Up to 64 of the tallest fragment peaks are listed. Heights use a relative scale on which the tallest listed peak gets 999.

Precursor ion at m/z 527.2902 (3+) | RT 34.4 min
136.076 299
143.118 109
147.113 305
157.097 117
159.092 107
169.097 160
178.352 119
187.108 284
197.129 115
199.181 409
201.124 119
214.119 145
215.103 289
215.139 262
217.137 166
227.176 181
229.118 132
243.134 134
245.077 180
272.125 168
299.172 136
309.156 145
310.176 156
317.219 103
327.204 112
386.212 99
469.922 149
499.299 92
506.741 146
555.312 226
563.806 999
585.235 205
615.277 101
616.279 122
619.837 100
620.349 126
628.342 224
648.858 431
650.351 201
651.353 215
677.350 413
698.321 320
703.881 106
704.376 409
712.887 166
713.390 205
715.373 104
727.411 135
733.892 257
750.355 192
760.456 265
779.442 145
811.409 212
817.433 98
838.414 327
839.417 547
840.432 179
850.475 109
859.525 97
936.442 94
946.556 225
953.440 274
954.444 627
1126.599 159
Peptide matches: {"ILDEYSVGDKVTLK": 0.99}
Molecular formula: C71H118N16O24 | Bond coverage: 8 of 13 | Measured neutral mass: 1578.849 Da | Stretches of unproven order: G8-L13
Peaks accounted for: 136.076 -> immonium Y, 147.113 -> y1, 199.181 -> a2, 227.176 -> b2, 555.312 -> y10++, 619.837 -> y11++, 677.350 -> y12++, 733.892 -> y13++, 760.456 -> y7, 859.525 -> y8, 946.556 -> y9
Probable second peptide in the scan: VDGMDAFAVK/2 at m/z 526.76, with 215.103 -> b2, 272.125 -> b3, 317.219 -> y3, 650.351 -> y6, 838.414 -> y8, 953.440 -> y9

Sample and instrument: This sample is of Arabidopsis thaliana origin. The peptides result from digestion with trypsin. Spectra were recorded on Orbitrap Fusion Lumos using HCD fragmentation.